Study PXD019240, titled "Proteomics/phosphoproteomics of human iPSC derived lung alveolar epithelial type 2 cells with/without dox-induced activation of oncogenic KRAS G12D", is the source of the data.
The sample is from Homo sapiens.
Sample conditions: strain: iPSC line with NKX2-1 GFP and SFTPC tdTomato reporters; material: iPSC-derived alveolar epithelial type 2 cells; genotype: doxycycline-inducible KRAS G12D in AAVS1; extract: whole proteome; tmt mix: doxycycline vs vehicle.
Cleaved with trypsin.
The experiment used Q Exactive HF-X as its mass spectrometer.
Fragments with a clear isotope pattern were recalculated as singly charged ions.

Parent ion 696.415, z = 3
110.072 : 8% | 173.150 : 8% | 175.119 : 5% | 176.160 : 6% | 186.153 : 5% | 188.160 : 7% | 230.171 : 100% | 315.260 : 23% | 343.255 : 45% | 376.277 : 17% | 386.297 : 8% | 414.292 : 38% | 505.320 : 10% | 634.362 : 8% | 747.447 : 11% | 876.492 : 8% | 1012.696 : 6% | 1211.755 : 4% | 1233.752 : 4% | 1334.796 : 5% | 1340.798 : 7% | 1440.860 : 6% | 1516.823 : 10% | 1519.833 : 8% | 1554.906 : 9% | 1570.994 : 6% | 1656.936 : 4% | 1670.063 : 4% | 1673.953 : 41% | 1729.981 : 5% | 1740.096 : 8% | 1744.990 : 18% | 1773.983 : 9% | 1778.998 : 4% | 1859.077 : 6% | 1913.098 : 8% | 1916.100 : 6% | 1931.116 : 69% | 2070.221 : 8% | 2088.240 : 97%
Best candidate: [TMT6plex]-LAPNQTK[TMT6plex]ELEEK[TMT6plex] - 99%
PTMs: a TMT 6/10/11-plex tag on the N-terminus, a TMT 6/10/11-plex tag on K7 and a TMT 6/10/11-plex tag on K12
Formula: C84[13C]12H162N19[15N]3O28
Monoisotopic mass: 2086.2243 Da
Bonds covered: 9 of 11
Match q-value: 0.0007
Source protein: Protein 4.1 (EPB41, P11171)
Organism: Homo sapiens
Neutral mass: 2086.223 Da
Peak assignments: 376.277 y1, 505.320 y2, 634.362 y3, 747.447 y4, 876.492 y5, 1233.752 y6, 1334.796 y7, 1673.953 y10, 1744.990 y11, 343.255 b1, 414.292 b2, 1211.755 b7, 1340.798 b8, 1656.936 y10-NH3, 315.260 a1, 386.297 a2, 230.171 intact tag